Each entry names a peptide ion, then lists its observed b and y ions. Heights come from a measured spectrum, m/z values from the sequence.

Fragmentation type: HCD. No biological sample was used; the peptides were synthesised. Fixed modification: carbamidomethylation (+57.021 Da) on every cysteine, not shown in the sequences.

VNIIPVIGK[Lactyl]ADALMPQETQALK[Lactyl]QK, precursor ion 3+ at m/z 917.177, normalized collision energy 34
147.113 = 6 y1
214.119 = 100 b2
275.171 = 8 y2
327.203 = 95 b3
440.287 = 18 b4
475.287 = 28 y3
537.340 = 2 b5
573.312 = 2 y9^2+
588.372 = 16 y4
621.838 = 31 y10^2+
636.408 = 8 b6
659.409 = 15 y5
687.358 = 6 y11^2+
749.492 = 4 b7
754.431 = 9 b14^2+
787.467 = 7 y6
872.451 = 3 y15^2+
888.515 = 17 y7
1006.630 = 3 b9
1017.557 = 19 y8
1145.616 = 8 y9
1155.622 = 2 y20^2+
1242.669 = 98 y10
1263.731 = 11 b12
1373.709 = 17 y11
1376.815 = 3 b13
1486.793 = 5 y12
1557.830 = 4 y13
1672.857 = 3 y14
1743.895 = 4 y15

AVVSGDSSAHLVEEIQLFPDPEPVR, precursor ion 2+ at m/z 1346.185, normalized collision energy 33
171.113 = 4 b2
175.119 = 10 y1
270.181 = 2 b3
371.240 = 13 y3
597.336 = 100 y5
774.363 = 3 b9
809.415 = 10 y7
911.422 = 13 b10
956.484 = 9 y8
1024.506 = 13 b11
1069.568 = 5 y9
1123.574 = 8 b12
1197.626 = 4 y10
1252.617 = 3 b13
1310.710 = 3 y11
1381.659 = 4 b14
1439.753 = 4 y12
1494.743 = 3 b15
1568.796 = 5 y13
1622.802 = 2 b16
1667.864 = 6 y14
1780.948 = 3 y15

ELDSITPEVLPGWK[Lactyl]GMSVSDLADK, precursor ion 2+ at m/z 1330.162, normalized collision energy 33
147.113 = 4 y1
243.134 = 9 b2
262.140 = 7 y2
333.177 = 9 y3
358.161 = 10 b3
445.193 = 15 b4
446.261 = 8 y4
558.277 = 6 b5
561.288 = 3 y5
648.320 = 20 y6
659.325 = 14 b6
747.388 = 7 y7
781.880 = 10 y14^2+
834.420 = 19 y8
838.422 = 4 y15^2+
885.420 = 2 b8
965.461 = 7 y9
984.488 = 5 b9
1001.004 = 1 y18^2+
1022.482 = 40 y10
1097.573 = 2 b10
1222.598 = 22 y11
1408.678 = 7 y12
1465.699 = 9 y13
1562.752 = 100 y14
1675.836 = 18 y15
1774.904 = 4 y16

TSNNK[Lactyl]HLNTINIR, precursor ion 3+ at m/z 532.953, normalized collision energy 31
175.119 = 61 y1
189.087 = 41 b2
288.203 = 22 y2
402.246 = 51 y3
490.785 = 40 y8^2+
590.844 = 16 y9^2+
598.307 = 1 b10^2+
616.378 = 38 y5
617.289 = 2 b5
647.865 = 34 y10^2+
655.328 = 3 b11^2+
704.886 = 41 y11^2+
730.421 = 63 y6
748.402 = 67 y12^2+
754.348 = 100 b6
843.505 = 45 y7
867.432 = 2 b7
980.564 = 23 y8
981.475 = 3 b8
1180.680 = 2 y9

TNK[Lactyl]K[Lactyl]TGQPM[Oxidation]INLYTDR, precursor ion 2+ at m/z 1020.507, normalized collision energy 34
175.119 = 96 y1
216.098 = 19 b2
290.146 = 16 y2
391.194 = 39 y3
416.214 = 100 b3
554.257 = 29 y4
667.341 = 17 y5
781.384 = 32 y6
1138.556 = 19 y9
1259.630 = 29 b10

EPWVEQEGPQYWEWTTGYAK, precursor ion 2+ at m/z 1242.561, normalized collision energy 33
147.113 = 27 y1
218.150 = 48 y2
227.103 = 25 b2
381.213 = 28 y3
413.182 = 51 b3
438.235 = 49 y4
512.250 = 40 b4
539.282 = 62 y5
640.330 = 74 y6
769.352 = 16 b6
826.409 = 100 y7
955.452 = 75 y8
1141.531 = 78 y9
1304.595 = 34 y10
1432.653 = 17 y11
1529.706 = 37 y12
1586.727 = 68 y13
1715.770 = 25 y14